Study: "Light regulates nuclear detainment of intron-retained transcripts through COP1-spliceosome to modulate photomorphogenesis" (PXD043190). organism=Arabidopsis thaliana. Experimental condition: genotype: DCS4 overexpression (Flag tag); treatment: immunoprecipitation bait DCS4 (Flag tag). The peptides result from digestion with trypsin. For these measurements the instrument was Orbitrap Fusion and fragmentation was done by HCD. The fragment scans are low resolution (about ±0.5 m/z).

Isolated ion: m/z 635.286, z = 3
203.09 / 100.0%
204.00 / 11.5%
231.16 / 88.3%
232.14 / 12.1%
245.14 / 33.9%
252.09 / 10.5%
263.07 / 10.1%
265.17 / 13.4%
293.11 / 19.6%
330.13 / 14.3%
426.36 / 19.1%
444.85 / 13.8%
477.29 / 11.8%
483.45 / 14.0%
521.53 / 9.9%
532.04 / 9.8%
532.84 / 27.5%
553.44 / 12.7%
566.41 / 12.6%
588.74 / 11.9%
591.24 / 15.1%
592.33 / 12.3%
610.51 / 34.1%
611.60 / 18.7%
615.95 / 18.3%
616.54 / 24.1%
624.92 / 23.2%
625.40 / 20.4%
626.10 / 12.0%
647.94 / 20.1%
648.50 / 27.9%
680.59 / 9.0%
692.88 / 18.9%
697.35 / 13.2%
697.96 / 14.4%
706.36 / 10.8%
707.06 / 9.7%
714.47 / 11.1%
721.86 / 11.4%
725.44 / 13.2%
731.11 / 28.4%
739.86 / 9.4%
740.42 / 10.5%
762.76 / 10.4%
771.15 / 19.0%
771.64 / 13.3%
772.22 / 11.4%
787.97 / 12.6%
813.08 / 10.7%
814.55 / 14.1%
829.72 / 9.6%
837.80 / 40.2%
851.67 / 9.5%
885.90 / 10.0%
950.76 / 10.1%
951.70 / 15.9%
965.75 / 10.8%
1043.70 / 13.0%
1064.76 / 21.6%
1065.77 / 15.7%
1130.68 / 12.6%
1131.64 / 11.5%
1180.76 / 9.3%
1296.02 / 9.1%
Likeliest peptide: TEVGYSHGIVHNPSYED 99%
Intensity explained: 42%
Cleavages seen: 9 of 16
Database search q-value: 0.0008
Precursor neutral mass: 1902.836 Da
Residues the ladder does not order: T1-E2, G4-H7, G8-V10, P13-S14
Identified fragments: 263.07 is y2, 426.36 is y3, 610.51 is y5, 1130.68 is y10, 787.97 is y14^2, 837.80 is y15^2, 231.16 is b2, 330.13 is b3, 1043.70 is b10, 1180.76 is b11, 647.94 is b12^2, 739.86 is b14^2, 885.90 is b16^2, 245.14 is y2-18, 706.36 is y6-18, 731.11 is b14-18^2, 203.09 is a2, 591.24 is b11^2 or b16^3